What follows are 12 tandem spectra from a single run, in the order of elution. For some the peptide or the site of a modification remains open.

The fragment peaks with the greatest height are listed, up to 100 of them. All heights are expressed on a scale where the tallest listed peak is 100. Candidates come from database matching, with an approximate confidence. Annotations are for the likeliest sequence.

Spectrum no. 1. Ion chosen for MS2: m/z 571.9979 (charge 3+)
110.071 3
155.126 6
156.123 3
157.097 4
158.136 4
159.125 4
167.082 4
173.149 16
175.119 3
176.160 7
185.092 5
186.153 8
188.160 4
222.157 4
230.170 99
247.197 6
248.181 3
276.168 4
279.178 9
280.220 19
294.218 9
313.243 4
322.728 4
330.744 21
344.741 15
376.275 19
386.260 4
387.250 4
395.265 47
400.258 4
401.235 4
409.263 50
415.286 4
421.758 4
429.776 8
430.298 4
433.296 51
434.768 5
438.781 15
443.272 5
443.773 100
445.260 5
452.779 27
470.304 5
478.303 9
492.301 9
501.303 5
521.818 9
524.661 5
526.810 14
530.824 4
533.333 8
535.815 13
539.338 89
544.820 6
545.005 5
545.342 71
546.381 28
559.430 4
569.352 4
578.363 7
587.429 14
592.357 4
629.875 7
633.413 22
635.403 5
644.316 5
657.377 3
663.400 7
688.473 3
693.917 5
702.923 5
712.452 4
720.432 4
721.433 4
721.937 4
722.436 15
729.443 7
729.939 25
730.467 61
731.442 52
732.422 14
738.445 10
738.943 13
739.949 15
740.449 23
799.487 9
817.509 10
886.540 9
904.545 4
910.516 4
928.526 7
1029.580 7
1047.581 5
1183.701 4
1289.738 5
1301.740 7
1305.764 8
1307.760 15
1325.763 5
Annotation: 376.275 is y_1 +K[+229.1629]; 433.296 is y_2 +G; 546.381 is y_3 +L; 633.413 is y_4 +S; 730.467 is y_5 +P; 587.429 is b_1 +[+229.1629]-K[+229.1629]; 294.218 is b_1²⁺; 688.473 is b_2 +T; 344.741 is b_2²⁺; 409.263 is b_3²⁺ +E; 415.286 is y_2-H2O; 712.452 is y_5-H2O; 799.487 is y_6-H3PO4; 928.526 is y_7-H3PO4; 1029.580 is y_8-H3PO4; 400.258 is b_3-H2O²⁺; 886.540 is b_4-H3PO4; 443.773 is b_4-H3PO4²⁺; 492.301 is b_5-H3PO4²⁺; 535.815 is b_6-H3PO4²⁺; 1183.701 is b_7-H3PO4; 592.357 is b_7-H3PO4²⁺; 559.430 is a_1; 539.338 is precursor-H3PO4³⁺; 157.097 is int PS-CO; 167.082 is int PS-H2O; 185.092 is int PS; 230.170 is tag ion
Peptide: [+229.1629]-K[+229.1629]TES[+79.9663]PSLGK[+229.1629]
Conf.: 0.99
Not ruled out: n/a
Modifications: a TMT 6/10/11-plex tag on the N-terminus, a TMT 6/10/11-plex tag on K1, phosphorylation on S4 and a TMT 6/10/11-plex tag on K9 | Cleavages seen: 8 of 8 | Species: Homo sapiens | Residues whose order the peaks leave open: none

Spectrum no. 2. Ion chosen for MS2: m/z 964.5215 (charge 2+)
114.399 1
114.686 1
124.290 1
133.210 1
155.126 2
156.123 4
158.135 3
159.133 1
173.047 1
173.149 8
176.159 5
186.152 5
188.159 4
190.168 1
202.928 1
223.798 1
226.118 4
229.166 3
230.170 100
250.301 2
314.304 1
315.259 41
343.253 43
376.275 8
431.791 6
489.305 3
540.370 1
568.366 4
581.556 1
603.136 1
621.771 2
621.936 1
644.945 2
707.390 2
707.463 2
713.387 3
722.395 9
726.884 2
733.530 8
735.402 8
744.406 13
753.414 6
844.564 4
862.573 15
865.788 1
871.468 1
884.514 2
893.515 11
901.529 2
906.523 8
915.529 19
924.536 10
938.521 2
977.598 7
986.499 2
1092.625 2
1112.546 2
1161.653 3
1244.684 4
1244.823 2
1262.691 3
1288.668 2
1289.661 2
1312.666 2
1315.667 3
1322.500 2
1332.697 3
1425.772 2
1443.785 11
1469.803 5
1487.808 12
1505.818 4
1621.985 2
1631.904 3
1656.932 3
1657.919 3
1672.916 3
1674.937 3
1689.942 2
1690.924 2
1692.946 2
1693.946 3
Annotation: 376.275 is y_1 +K[+229.1629]; 733.530 is y_2 +K[+229.1629]; 862.573 is y_3 +E; 977.598 is y_4 +D; 1092.625 is y_5 +D; 343.253 is b_1 +[+229.1629]-L; 568.366 is b_3 +PQ; 844.564 is y_3-H2O; 1161.653 is y_6-H3PO4; 1262.691 is y_7-H3PO4; 1487.808 is y_9-H3PO4; 744.406 is y_9-H3PO4²⁺; 315.259 is a_1; 540.370 is a_3; 915.529 is precursor-H3PO4²⁺; 230.170 is tag ion
Peptide: [+229.1629]-LPQTS[+79.9663]DDEK[+229.1629]K[+229.1629]
Conf.: 0.60
Not ruled out: [+229.1629]-LPQT[+79.9663]SDDEK[+229.1629]K[+229.1629] (confidence 0.35)
Too few site-determining ions to place the modification firmly.
Species: Homo sapiens

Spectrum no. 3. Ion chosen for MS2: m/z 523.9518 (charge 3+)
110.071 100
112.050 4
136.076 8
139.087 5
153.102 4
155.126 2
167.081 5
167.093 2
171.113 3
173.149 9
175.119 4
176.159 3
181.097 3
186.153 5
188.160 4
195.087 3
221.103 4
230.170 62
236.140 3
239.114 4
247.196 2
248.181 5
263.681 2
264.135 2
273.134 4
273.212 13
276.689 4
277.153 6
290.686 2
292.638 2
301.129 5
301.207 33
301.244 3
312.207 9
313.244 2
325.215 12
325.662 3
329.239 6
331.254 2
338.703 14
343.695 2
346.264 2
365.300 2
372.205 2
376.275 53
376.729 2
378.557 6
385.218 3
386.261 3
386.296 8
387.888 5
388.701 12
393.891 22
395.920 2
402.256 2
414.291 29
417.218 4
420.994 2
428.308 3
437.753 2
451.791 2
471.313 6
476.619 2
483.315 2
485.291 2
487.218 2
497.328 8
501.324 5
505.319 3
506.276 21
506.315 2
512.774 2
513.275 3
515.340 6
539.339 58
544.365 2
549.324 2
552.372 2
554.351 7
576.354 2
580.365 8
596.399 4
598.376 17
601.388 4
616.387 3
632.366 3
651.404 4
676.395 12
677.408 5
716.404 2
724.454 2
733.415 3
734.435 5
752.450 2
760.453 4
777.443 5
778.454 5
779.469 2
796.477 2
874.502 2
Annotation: 376.275 is y_1 +K[+229.1629]; 539.339 is y_2 +Y; 676.395 is y_3 +H; 338.703 is y_3²⁺; 777.443 is y_4 +T; 874.502 is y_5 +P; 437.753 is y_5²⁺; 301.207 is b_1 +[+229.1629]-A; 414.291 is b_2 +L; 515.340 is b_3 +T; 497.328 is b_3-H2O; 598.376 is b_4-H3PO4; 796.477 is b_6-H3PO4; 273.212 is a_1; 386.296 is a_2; 221.103 is int TH-H2O; 239.114 is int TH; 273.134 is int HY-CO; 301.129 is int HY; 110.071 is immonium H; 136.076 is immonium Y; 230.170 is tag ion
Peptide: [+229.1629]-ALTT[+79.9663]PTHYK[+229.1629]
Conf.: 0.95
Not ruled out: n/a
Modifications: a TMT 6/10/11-plex tag on the N-terminus, phosphorylation on T4 and a TMT 6/10/11-plex tag on K9 | Cleavages seen: 8 of 8 | Species: Homo sapiens | Residues whose order the peaks leave open: none

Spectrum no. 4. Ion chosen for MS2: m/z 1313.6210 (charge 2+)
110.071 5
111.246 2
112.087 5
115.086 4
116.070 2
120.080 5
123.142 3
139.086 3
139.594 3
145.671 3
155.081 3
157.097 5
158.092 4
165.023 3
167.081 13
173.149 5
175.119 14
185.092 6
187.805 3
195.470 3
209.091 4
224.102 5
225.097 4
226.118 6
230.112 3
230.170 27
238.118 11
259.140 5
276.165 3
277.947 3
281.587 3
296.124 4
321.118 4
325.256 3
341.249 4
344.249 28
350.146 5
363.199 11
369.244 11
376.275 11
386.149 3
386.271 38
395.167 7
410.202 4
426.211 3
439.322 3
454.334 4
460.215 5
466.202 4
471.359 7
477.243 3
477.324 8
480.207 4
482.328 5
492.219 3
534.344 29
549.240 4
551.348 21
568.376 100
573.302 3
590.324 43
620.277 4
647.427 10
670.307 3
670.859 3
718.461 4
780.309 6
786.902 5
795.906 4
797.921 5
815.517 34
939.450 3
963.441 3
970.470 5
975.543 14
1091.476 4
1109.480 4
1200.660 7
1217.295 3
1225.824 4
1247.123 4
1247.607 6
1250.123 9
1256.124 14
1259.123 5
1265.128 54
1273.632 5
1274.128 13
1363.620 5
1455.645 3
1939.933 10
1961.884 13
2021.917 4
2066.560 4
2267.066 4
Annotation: 175.119 is y_1 +R; 276.165 is y_2 +T; 363.199 is y_3 +S; 477.243 is y_4 +N; 590.324 is y_5 +L; 939.450 is y_8 +FSD; 1363.620 is y_12; 386.271 is b_1 +[+229.1629]-R; 158.092 is y_1-NH3; 259.140 is y_2-NH3; 460.215 is y_4-NH3; 573.302 is y_5-NH3; 482.328 is b_2-NH3; 568.376 is b_3-H3PO4; 471.359 is a_2; 230.112 is int SAA; 112.087 is immonium R-NH3; 120.080 is immonium F; 230.170 is tag ion
Peptide: [+229.1629]-RLS[+79.9663]PPSSSAASSYSFSDLNSTR
Conf.: 0.55
Not ruled out: [+229.1629]-RLSPPSSS[+79.9663]AASSYSFSDLNSTR (confidence 0.10); [+229.1629]-RLSPPS[+79.9663]SSAASSYSFSDLNSTR (confidence 0.10); [+229.1629]-RLSPPSS[+79.9663]SAASSYSFSDLNSTR (confidence 0.10); other (confidence 0.15)
Too few site-determining ions to place the modification firmly.
Species: Homo sapiens

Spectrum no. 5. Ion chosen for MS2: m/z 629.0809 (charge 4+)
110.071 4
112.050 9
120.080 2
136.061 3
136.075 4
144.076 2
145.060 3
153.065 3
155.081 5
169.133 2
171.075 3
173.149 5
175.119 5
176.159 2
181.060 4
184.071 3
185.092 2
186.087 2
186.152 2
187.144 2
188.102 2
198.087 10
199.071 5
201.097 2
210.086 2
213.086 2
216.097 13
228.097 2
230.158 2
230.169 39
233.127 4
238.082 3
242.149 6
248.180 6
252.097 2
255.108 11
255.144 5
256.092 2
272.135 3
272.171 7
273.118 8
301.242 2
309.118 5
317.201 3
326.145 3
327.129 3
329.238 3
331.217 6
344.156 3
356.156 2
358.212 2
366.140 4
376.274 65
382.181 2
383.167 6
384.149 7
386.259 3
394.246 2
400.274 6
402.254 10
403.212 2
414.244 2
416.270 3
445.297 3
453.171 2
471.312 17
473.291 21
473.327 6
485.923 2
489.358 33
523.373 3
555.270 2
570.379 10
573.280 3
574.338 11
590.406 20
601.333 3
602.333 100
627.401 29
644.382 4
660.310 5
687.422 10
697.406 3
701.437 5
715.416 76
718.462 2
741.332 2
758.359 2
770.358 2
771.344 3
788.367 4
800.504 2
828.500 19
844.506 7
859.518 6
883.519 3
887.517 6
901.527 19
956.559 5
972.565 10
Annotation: 376.274 is y_1 +K[+229.1629]; 489.358 is y_2 +L; 590.406 is y_3 +T; 718.462 is y_4 +Q; 331.217 is b_1 +[+229.1629]-T; 402.254 is b_2 +A; 473.291 is b_3 +A; 602.333 is b_4 +E; 715.416 is b_5 +L; 828.500 is b_6 +L; 956.559 is b_7 +Q; 701.437 is y_4-NH3; 394.246 is y_5-H3PO4²⁺; 844.506 is y_6-H3PO4; 901.527 is y_7-H3PO4; 972.565 is y_8-H3PO4; 697.406 is b_5-H2O; 445.297 is a_3; 574.338 is a_4; 687.422 is a_5; 800.504 is a_6; 145.060 is int GS; 186.087 is int QG; 188.102 is int QS-CO; 198.087 is int QS-H2O; 216.097 is int QS; 242.149 is int LQ; 255.108 is int SQG-H2O; 273.118 is int SQG; 326.145 is int QSQ-H2O; 344.156 is int QSQ; 230.169 is tag ion
Peptide: [+229.1629]-TAAELLQSQGSQAGGS[+79.9663]QTLK[+229.1629]
Conf.: 0.99
Not ruled out: n/a
Modifications: a TMT 6/10/11-plex tag on the N-terminus, phosphorylation on S16 and a TMT 6/10/11-plex tag on K20 | Cleavages seen: 11 of 19 | Species: Homo sapiens | Residues whose order the peaks leave open: S8-S16

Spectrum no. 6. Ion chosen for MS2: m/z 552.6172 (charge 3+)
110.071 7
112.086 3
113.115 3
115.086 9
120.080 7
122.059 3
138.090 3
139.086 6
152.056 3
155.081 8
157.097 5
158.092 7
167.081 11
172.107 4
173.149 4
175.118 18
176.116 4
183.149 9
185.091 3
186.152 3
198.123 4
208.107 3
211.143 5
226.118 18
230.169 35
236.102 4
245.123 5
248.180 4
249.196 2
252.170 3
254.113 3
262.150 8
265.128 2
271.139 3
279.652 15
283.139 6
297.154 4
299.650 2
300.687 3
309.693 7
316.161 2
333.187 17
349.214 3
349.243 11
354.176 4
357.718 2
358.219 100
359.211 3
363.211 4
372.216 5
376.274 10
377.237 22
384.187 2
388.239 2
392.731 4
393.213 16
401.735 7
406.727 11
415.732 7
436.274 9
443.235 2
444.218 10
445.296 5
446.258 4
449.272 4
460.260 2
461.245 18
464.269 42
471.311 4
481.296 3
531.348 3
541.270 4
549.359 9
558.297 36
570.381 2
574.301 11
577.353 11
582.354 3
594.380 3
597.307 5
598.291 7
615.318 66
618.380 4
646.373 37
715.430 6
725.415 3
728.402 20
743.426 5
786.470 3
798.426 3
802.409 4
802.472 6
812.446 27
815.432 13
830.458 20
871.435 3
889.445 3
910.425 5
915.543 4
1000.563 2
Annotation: 175.118 is y_1 +R; 262.150 is y_2 +S; 333.187 is y_3 +A; 461.245 is y_4 +Q; 558.297 is y_5 +P; 279.652 is y_5²⁺; 615.318 is y_6 +G; 728.402 is y_7 +L; 815.432 is y_8 +S; 377.237 is b_1 +[+229.1629]-F; 464.269 is b_2 +S; 577.353 is b_3 +L; 158.092 is y_1-NH3; 245.123 is y_2-NH3; 316.161 is y_3-NH3; 443.235 is y_4-H2O; 444.218 is y_4-NH3; 541.270 is y_5-NH3; 271.139 is y_5-NH3²⁺; 597.307 is y_6-H2O; 598.291 is y_6-NH3; 299.650 is y_6-NH3²⁺; 446.258 is b_2-H2O; 646.373 is b_4-H3PO4; 743.426 is b_5-H3PO4; 830.458 is b_6-H3PO4; 910.425 is b_6-H2O; 1000.563 is b_8-H3PO4; 349.243 is a_1; 436.274 is a_2; 549.359 is a_3; 155.081 is int GP; 157.097 is int PS-CO; 167.081 is int PS-H2O; 185.091 is int PS; 198.123 is int PQ-CO; 226.118 is int PQ; 283.139 is int GPQ; 297.154 is int PQA; 354.176 is int GPQA; 384.187 is int PQAS; 112.086 is immonium R-NH3; 120.080 is immonium F; 230.169 is tag ion
Peptide: [+229.1629]-FSLS[+79.9663]PSLGPQASR
Conf.: 0.99
Not ruled out: n/a
Modifications: a TMT 6/10/11-plex tag on the N-terminus and phosphorylation on S4 | Cleavages seen: 11 of 12 | Species: Homo sapiens | Residues whose order the peaks leave open: S4-P5

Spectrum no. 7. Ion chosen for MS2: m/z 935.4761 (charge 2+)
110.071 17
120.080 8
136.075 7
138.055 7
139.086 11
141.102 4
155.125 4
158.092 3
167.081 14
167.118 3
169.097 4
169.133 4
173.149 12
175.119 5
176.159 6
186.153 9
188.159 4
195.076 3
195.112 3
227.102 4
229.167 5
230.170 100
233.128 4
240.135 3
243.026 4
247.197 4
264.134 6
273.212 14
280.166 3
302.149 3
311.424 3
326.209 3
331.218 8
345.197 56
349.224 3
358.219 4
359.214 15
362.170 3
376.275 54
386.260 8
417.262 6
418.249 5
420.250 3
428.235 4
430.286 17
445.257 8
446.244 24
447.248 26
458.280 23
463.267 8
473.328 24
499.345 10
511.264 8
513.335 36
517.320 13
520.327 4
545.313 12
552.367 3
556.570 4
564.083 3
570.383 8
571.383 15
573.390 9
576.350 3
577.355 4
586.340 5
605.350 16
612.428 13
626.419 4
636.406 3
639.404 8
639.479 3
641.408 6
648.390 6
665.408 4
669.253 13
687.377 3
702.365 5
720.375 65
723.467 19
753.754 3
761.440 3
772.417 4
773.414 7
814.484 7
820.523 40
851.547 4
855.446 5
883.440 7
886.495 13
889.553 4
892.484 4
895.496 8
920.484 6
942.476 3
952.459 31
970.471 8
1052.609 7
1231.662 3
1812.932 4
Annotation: 376.275 is y_1 +K[+229.1629]; 513.335 is y_2 +H; 626.419 is y_3 +L; 723.467 is y_4 +P; 820.523 is y_5 +P; 345.197 is b_1 +[+229.1629]-D; 458.280 is b_2 +L; 605.350 is b_3 +F; 720.375 is b_4 +D; 883.440 is b_5 +Y; 889.553 is y_6-H3PO4; 1052.609 is y_7-H3PO4; 702.365 is b_4-H2O; 952.459 is b_6-H3PO4; 430.286 is a_2; 577.355 is a_3; 855.446 is a_5; 886.495 is precursor-H3PO4²⁺; 167.118 is int PP-CO; 195.112 is int PP; 445.257 is int PPLH; 110.071 is immonium H; 120.080 is immonium F; 136.075 is immonium Y; 230.170 is tag ion
Peptide: [+229.1629]-DLFDYS[+79.9663]PPLHK[+229.1629]
Conf.: 0.90
Not ruled out: n/a
Modifications: a TMT 6/10/11-plex tag on the N-terminus, phosphorylation on S6 and a TMT 6/10/11-plex tag on K11 | Cleavages seen: 10 of 10 | Species: Homo sapiens | Residues whose order the peaks leave open: none

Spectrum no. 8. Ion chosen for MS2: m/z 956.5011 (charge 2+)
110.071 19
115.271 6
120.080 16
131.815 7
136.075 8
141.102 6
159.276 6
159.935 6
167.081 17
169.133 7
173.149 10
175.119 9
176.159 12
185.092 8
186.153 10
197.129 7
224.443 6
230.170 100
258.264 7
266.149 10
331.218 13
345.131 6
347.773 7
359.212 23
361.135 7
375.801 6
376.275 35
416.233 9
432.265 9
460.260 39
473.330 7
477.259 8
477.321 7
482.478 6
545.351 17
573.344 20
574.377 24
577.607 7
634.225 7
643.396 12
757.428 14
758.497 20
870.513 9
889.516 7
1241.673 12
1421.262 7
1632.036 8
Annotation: 376.275 is y_1 +K[+229.1629]; 477.321 is y_2 +T; 574.377 is y_3 +P; 359.212 is b_1 +[+229.1629]-E; 460.260 is b_2 +T; 573.344 is b_3 +L; 757.428 is b_5 +PS; 870.513 is b_6 +I; 643.396 is y_4-H3PO4; 1241.673 is y_9-H3PO4; 331.218 is a_1; 432.265 is a_2; 545.351 is a_3; 230.170 is tag ion
Peptide: [+229.1629]-ETLPSIWDS[+79.9663]PTK[+229.1629]
Conf.: 0.99
Not ruled out: n/a
Modifications: a TMT 6/10/11-plex tag on the N-terminus, phosphorylation on S9 and a TMT 6/10/11-plex tag on K12 | Cleavages seen: 8 of 11 | Species: Homo sapiens | Residues whose order the peaks leave open: P4-S5, W7-S9

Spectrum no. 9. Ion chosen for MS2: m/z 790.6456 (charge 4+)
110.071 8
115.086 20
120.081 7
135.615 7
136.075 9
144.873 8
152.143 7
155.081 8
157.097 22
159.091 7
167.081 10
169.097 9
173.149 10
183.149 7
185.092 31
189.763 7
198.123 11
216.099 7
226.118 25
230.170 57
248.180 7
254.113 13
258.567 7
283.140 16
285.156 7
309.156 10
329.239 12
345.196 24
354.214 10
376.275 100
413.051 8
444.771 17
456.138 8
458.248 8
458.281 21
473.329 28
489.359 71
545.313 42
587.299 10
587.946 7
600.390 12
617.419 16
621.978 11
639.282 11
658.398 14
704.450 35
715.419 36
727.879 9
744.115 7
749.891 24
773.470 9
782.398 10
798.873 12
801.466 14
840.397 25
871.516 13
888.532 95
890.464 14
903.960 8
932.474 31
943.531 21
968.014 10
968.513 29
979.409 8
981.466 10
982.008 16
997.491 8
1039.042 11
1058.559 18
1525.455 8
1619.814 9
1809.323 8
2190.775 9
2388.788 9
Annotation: 376.275 is y_1 +K[+229.1629]; 489.359 is y_2 +L; 617.419 is y_3 +Q; 704.450 is y_4 +S; 888.532 is y_6 +PS; 444.771 is y_6²⁺; 968.014 is y_15²⁺; 345.196 is b_1 +[+229.1629]-D; 458.281 is b_2 +L; 545.313 is b_3 +S; 658.398 is b_4 +L; 715.419 is b_5 +G; 943.531 is b_7 +LD; 1058.559 is b_8 +D; 798.873 is b_12²⁺; 600.390 is y_3-NH3; 773.470 is y_5-H2O; 871.516 is y_6-NH3; 749.891 is b_12-H3PO4²⁺; 840.397 is b_13-H3PO4²⁺; 981.466 is b_16-H3PO4²⁺; 157.097 is int GV; 167.081 is int PS-H2O; 185.092 is int PS; 198.123 is int PQ-CO; 216.099 is int TN; 226.118 is int PQ; 283.140 is int PQG; 285.156 is int QGV; 230.170 is tag ion
Peptide: [+229.1629]-DLSLGLDDS[+79.9663]RTNT[+79.9663]PQGVLPSSQLK[+229.1629]
Conf.: 0.65
Not ruled out: [+229.1629]-DLSLGLDDSRT[+79.9663]NT[+79.9663]PQGVLPSSQLK[+229.1629] (confidence 0.30)
Too few site-determining ions to place the modification firmly.
Species: Homo sapiens

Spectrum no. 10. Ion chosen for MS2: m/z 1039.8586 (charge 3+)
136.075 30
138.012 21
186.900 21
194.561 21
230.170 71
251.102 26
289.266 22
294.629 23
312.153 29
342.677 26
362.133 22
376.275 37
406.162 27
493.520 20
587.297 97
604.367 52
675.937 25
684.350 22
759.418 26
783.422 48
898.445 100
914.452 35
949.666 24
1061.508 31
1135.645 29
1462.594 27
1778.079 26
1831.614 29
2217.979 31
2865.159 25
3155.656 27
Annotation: 376.275 is y_1 +K[+229.1629]; 604.367 is y_3 +PM; 587.297 is b_3 +[+229.1629]-NEN; 684.350 is b_4 +P; 783.422 is b_5 +V; 898.445 is b_6 +D; 1061.508 is b_7 +Y; 1135.645 is y_8-H3PO4; 759.418 is y_12-H3PO4²⁺; 312.153 is int PVD; 136.075 is immonium Y; 230.170 is tag ion
Peptide: [+229.1629]-NENPVDYTVQIPPSTTYAIT[+79.9663]PMK[+229.1629]
Conf.: 0.85
Not ruled out: other (confidence 0.15)
Modifications: a TMT 6/10/11-plex tag on the N-terminus, phosphorylation on T20 and a TMT 6/10/11-plex tag on K23 | Cleavages seen: 7 of 22 | Species: Homo sapiens | Residues whose order the peaks leave open: N1-N3, T8-T20, P21-M22

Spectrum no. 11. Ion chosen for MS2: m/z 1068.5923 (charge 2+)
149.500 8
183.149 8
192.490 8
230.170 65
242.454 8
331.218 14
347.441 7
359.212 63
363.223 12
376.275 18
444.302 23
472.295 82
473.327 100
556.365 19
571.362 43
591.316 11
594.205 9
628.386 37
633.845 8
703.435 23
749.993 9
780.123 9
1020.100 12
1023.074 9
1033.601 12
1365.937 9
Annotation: 376.275 is y_1 +K[+229.1629]; 473.327 is y_2 +P; 359.212 is b_1 +[+229.1629]-E; 472.295 is b_2 +L; 571.362 is b_3 +V; 628.386 is b_4 +G; 556.365 is y_3-H3PO4; 703.435 is y_4-H3PO4; 331.218 is a_1; 444.302 is a_2; 230.170 is tag ion
Peptide: [+229.1629]-ELVGPPLAETVFT[+79.9663]PK[+229.1629]
Conf.: 0.99
Not ruled out: n/a
Modifications: a TMT 6/10/11-plex tag on the N-terminus, phosphorylation on T13 and a TMT 6/10/11-plex tag on K15 | Cleavages seen: 6 of 14 | Species: Homo sapiens | Residues whose order the peaks leave open: P5-T13

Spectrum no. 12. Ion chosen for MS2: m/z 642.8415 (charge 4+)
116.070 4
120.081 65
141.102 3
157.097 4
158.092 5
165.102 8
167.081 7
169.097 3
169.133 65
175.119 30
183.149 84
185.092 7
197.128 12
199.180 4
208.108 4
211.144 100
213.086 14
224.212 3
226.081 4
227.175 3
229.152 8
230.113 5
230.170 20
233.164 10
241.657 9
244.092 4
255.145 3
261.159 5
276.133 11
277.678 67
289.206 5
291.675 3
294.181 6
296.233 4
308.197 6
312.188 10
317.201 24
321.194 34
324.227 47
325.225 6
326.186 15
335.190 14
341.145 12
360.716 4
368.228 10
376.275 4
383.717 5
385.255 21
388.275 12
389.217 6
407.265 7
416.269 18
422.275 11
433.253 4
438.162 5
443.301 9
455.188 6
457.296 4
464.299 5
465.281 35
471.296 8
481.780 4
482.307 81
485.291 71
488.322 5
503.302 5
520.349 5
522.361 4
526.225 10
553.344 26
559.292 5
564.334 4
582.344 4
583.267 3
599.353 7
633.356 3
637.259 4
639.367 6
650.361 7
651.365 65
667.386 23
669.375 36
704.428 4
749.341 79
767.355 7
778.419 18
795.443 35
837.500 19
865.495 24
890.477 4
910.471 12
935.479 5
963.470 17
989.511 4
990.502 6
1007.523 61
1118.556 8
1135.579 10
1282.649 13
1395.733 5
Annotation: 175.119 is y_1 +R; 385.255 is y_3 +PI; 482.307 is y_4 +P; 241.657 is y_4²⁺; 553.344 is y_5 +A; 667.386 is y_6 +N; 795.443 is y_7 +Q; 910.471 is y_8 +D; 1007.523 is y_9 +P; 1135.579 is y_10 +Q; 1282.649 is y_11 +F; 1395.733 is y_12 +L; 317.201 is b_1 +[+229.1629]-S; 416.269 is b_2 +V; 583.267 is b_3 +S[+79.9663]; 767.355 is b_5 +PS; 963.470 is b_7 +PV; 158.092 is y_1-NH3; 368.228 is y_3-NH3; 464.299 is y_4-H2O; 465.281 is y_4-NH3; 650.361 is y_6-NH3; 778.419 is y_7-NH3; 989.511 is y_9-H2O; 990.502 is y_9-NH3; 1118.556 is y_10-NH3; 559.292 is y_10-H2O²⁺; 485.291 is b_3-H3PO4; 582.344 is b_4-H3PO4; 669.375 is b_5-H3PO4; 749.341 is b_5-H2O; 865.495 is b_7-H3PO4; 289.206 is a_1; 388.275 is a_2; 935.479 is a_7; 141.102 is int AP-CO; 157.097 is int PS-CO; 167.081 is int PS-H2O; 169.097 is int AP; 169.133 is int PV-CO; 183.149 is int PL-CO; 185.092 is int PS; 197.128 is int PV; 199.180 is int LL-CO; 211.144 is int PL; 213.086 is int PD; 227.175 is int LL; 233.164 is int LF-CO; 244.092 is int DQ; 261.159 is int LF; 276.133 is int FQ; 294.181 is int PVP; 308.197 is int PPI; 324.227 is int PLL; 341.145 is int QPD; 389.217 is int LFQ; 407.265 is int PVPL; 455.188 is int PDQN; 471.296 is int PLLF; 520.349 is int PVPLL; 526.225 is int PDQNA; 599.353 is int PLLFQ; 120.081 is immonium F; 230.170 is tag ion
Peptide: [+229.1629]-SVS[+79.9663]PSPVPLLFQPDQNAPPIR
Conf.: 0.98
Not ruled out: n/a
Modifications: a TMT 6/10/11-plex tag on the N-terminus and phosphorylation on S3 | Cleavages seen: 16 of 20 | Residues whose order the peaks leave open: P4-S5, P6-V7, P8-L9, P19-I20

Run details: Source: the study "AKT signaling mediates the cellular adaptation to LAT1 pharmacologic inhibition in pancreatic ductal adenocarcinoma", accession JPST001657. The biological source of the sample is Homo sapiens. Digested with trypsin. The mass spectrometer was Q Exactive.